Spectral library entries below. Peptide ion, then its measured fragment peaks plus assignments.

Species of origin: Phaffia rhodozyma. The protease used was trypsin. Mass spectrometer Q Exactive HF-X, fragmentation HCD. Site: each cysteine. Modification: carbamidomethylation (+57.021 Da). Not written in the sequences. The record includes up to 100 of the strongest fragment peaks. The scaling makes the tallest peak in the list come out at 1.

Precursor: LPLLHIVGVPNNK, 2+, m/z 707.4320
110.071 <0.193>[imm(H)] 119.454 <0.080> 120.081 <0.174> 129.102 <0.267>[y1-H2O] 136.076 <0.078> 144.492 <0.083> 144.564 <0.084> 147.112 <0.149>[y1]
160.041 <0.079> 160.103 <0.076> 160.156 <0.077> 173.128 <0.140> 175.119 <0.171> 178.413 <0.081> 183.149 <0.174>[a2] 184.073 <0.129>
187.144 <0.106> 199.938 <0.081> 199.980 <0.081> 201.123 <0.170> 211.144 <0.381>[b2] 212.102 <0.125>[internal-PN] 216.098 <0.079> 223.155 <0.099>[internal-LH-CO]
226.118 <0.099> 244.108 <0.076> 244.129 <0.080>[y2-NH3] 251.150 <0.171>[internal-LH] 256.738 <0.076> 256.847 <0.080> 256.909 <0.076> 257.017 <0.085>
261.156 <0.247>[y2] 262.150 <0.096> 294.488 <0.081> 294.905 <0.083> 294.981 <0.080> 324.228 <0.378>[b3] 326.145 <0.118>[internal-PNN] 327.130 <0.103>
341.930 <0.083> 342.024 <0.081> 342.623 <0.076> 401.499 <0.076> 409.317 <0.086>[a4] 437.312 <0.128>[b4] 438.195 <0.098> 455.226 <0.271>[y4-NH3]
461.284 <0.113>[internal-PLLH] 472.251 <1.000>[y4] 477.397 <0.088> 477.672 <0.077> 477.831 <0.095> 489.277 <0.121>[y9 2+] 506.307 <0.109> 546.374 <0.091>[a5]
553.320 <0.090> 574.371 <0.344>[b5] 577.412 <0.076> 578.558 <0.086> 578.927 <0.083> 619.392 <0.091> 628.339 <0.261>[y6] 650.889 <0.214>[y12 2+]
673.437 <0.114>[internal-PLLHIV] 687.452 <0.195>[b6] 699.414 <0.526> 712.708 <0.076> 712.991 <0.077> 714.070 <0.088> 714.279 <0.078> 714.561 <0.079>
727.409 <0.332>[y7] 730.461 <0.083> 786.520 <0.101>[b7] 812.496 <0.124> 829.523 <0.117> 840.493 <0.191>[y8] 843.542 <0.130>[b8] 901.895 <0.116>
902.293 <0.084> 903.009 <0.082> 904.135 <0.089> 904.861 <0.087> 941.539 <0.120> 942.613 <0.336>[b9] 977.553 <0.229>[y9] 1042.584 <0.104>
1143.628 <0.101> 1177.770 <0.084> 1178.216 <0.083> 1178.359 <0.081> 1178.817 <0.078> 1179.427 <0.085> 1179.885 <0.079> 1180.495 <0.093>
1181.096 <0.087> 1181.560 <0.117> 1214.668 <0.080> 1452.288 <0.077>
Confidence: confident

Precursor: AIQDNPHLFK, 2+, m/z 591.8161
110.072 <0.179>[imm(H)] 120.081 <0.211>[imm(F)] 129.066 <0.117> 129.102 <0.180>[y1-H2O] 130.086 <0.115>[y1-NH3] 133.043 <0.072> 136.076 <0.957> 141.102 <0.134>
145.097 <0.150> 147.113 <0.248>[y1] 157.097 <0.063> 157.133 <0.601>[a2] 159.091 <0.079> 169.097 <0.247> 169.133 <0.605> 173.092 <0.088>
175.119 <0.226> 178.086 <0.251> 184.072 <0.083> 185.128 <0.151>[b2] 186.087 <0.116> 195.087 <0.067> 197.128 <0.324> 216.830 <0.064>
223.108 <0.551> 233.165 <0.554> 235.119 <0.070> 244.092 <0.056> 244.108 <0.072> 246.156 <0.169> 248.653 <0.078> 251.102 <0.170>
251.150 <0.054> 261.159 <0.079> 277.164 <0.137> 282.181 <0.074> 289.133 <0.054> 294.181 <0.122>[y2] 307.143 <0.291> 326.698 <0.060>
359.240 <0.187> 378.180 <0.244> 385.219 <0.058> 390.142 <0.057> 407.265 <0.078>[y3] 409.648 <0.090> 410.239 <0.068> 418.653 <0.176>
425.239 <0.062> 452.754 <0.152> 455.152 <0.093> 461.758 <1.000> 490.751 <0.106>[y8-H2O 2+] 491.236 <0.127> 495.268 <0.054> 496.299 <0.177>
502.242 <0.056> 507.914 <0.100> 508.249 <0.088> 508.581 <0.065> 513.278 <0.171> 516.239 <0.100> 549.248 <0.190> 549.569 <0.055>
553.320 <0.757> 575.218 <0.073> 606.766 <0.106> 616.214 <0.094> 628.322 <0.111> 636.277 <0.115> 637.279 <0.124> 641.333 <0.074>
641.385 <0.140> 652.389 <0.380> 654.302 <0.078> 663.307 <0.352> 675.359 <0.070> 699.362 <0.086> 703.307 <0.056> 712.839 <0.165>
731.818 <0.088> 754.419 <0.233> 761.368 <0.130> 765.320 <0.064> 766.322 <0.116> 780.446 <0.057> 800.407 <0.109> 820.441 <0.105>
825.459 <0.149> 835.358 <0.085> 837.468 <0.217> 870.447 <0.187>[y7] 922.510 <0.521> 937.464 <0.064> 980.492 <0.056>[y8-H2O] 981.479 <0.161>[y8-NH3]
994.311 <0.056> 998.505 <0.177>[y8] 1009.421 <0.155> 1031.471 <0.056>
Confidence: confident

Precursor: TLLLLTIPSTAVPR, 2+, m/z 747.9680
175.119 <0.013>[y1] 184.073 <0.026> 187.144 <0.138>[a2] 197.129 <0.015>[b2-H2O] 199.180 <0.046>[internal-LL-CO] 215.139 <0.356>[b2] 227.175 <0.096>[internal-LL] 255.145 <0.020>[y2-NH3]
272.172 <0.075>[y2] 283.201 <0.038> 295.236 <0.011> 298.175 <0.013>[internal-IPS] 310.212 <0.137>[b3-H2O] 328.223 <0.426>[b3] 340.259 <0.045>[internal-LLL] 357.177 <0.019>[internal-PSTA]
364.208 <0.012>[y7 2+] 371.240 <0.018>[y3] 393.250 <0.017> 395.302 <0.022> 396.285 <0.029> 411.260 <0.062> 413.312 <0.054>[a4] 423.296 <0.145>[b4-H2O]
429.270 <0.016> 441.307 <0.173>[b4] 442.276 <0.012>[y4] 456.245 <0.029>[internal-PSTAV] 491.358 <0.013> 506.333 <0.039> 508.386 <0.013> 509.369 <0.019>
524.344 <0.155> 526.396 <0.024>[a5] 536.380 <0.060>[b5-H2O] 542.354 <0.030> 554.391 <0.039>[b5] 592.407 <0.013> 619.417 <0.058> 630.357 <0.022>[y6]
637.428 <0.143>[b6-H2O] 655.438 <0.027>[b6] 709.399 <0.013>[y7-H2O] 710.386 <0.011>[y7-NH3] 727.409 <1.000>[y7] 750.512 <0.026>[b7-H2O] 840.493 <0.209>[y8] 941.541 <0.533>[y9]
1036.614 <0.025>[y10-H2O] 1054.625 <0.324>[y10] 1149.701 <0.012>[y11-H2O] 1167.709 <0.134>[y11] 1280.794 <0.040>[y12]
Confidence: confident

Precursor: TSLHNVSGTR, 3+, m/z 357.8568
110.072 <0.649>[imm(H)] 112.087 <0.083>[imm(R-NH3)] 113.035 <0.068> 115.087 <0.080> 116.071 <0.110> 129.066 <0.179> 129.102 <0.090> 130.086 <0.030>
140.082 <0.033> 143.081 <0.069> 144.076 <0.029> 147.113 <0.035> 155.081 <0.029> 156.077 <0.829> 157.108 <0.081>[y1-H2O] 158.092 <0.224>[y1-NH3]
161.092 <0.114>[a2] 166.061 <0.051> 171.076 <0.130>[b2-H2O] 171.112 <0.029> 172.072 <0.046> 173.128 <0.121> 175.119 <0.691>[y1] 181.061 <0.076>
188.103 <0.076> 189.087 <0.046>[b2] 192.621 <0.043> 198.087 <0.047> 199.071 <0.101> 201.123 <0.033> 212.102 <0.030> 213.087 <0.032>
213.135 <0.031> 216.098 <0.268> 234.124 <0.031> 241.129 <0.088> 250.645 <0.300> 251.150 <0.098> 252.109 <0.077> 258.156 <0.061>[y2-H2O]
271.176 <0.080> 286.010 <0.073> 287.007 <0.134> 288.006 <0.181> 288.203 <1.000> 290.640 <0.279> 312.674 <0.082> 315.177 <0.071>[y3-H2O]
320.171 <0.035>[internal-SLH-H2O] 327.115 <0.031> 327.611 <0.229> 328.602 <0.059> 328.708 <0.089> 329.235 <0.030> 333.187 <0.148>[y3] 334.685 <0.078>
335.675 <0.041> 336.218 <0.120> 338.183 <0.069>[internal-SLH] 340.713 <0.059> 348.682 <0.035> 349.118 <0.035> 349.227 <0.235> 349.719 <0.723>
360.028 <0.266> 365.192 <0.030>[internal-LHN] 376.079 <0.042> 377.184 <0.052>[y7-NH3 2+] 385.699 <0.428>[y7 2+] 400.266 <0.067> 403.229 <0.110> 411.234 <0.073>
420.220 <0.359>[y4] 428.261 <0.320> 442.243 <0.041>[y8 2+] 452.224 <0.038>[internal-SLHN] 457.218 <0.056> 458.309 <0.102> 477.246 <0.035>[y9-NH3 2+] 483.256 <0.036>
485.757 <0.093>[y9 2+] 487.278 <0.030> 496.324 <0.038> 500.282 <0.806> 513.350 <0.254> 519.288 <0.104>[y5] 524.320 <0.042> 531.304 <0.467>
541.345 <0.313> 553.272 <0.036>[b5] 559.298 <0.489> 559.355 <0.288> 569.337 <0.039> 572.374 <0.031> 614.323 <0.042> 616.304 <0.036>[y6-NH3]
625.296 <0.039> 633.331 <0.347>[y6] 656.408 <0.200> 770.391 <0.073>[y7]
Confidence: confident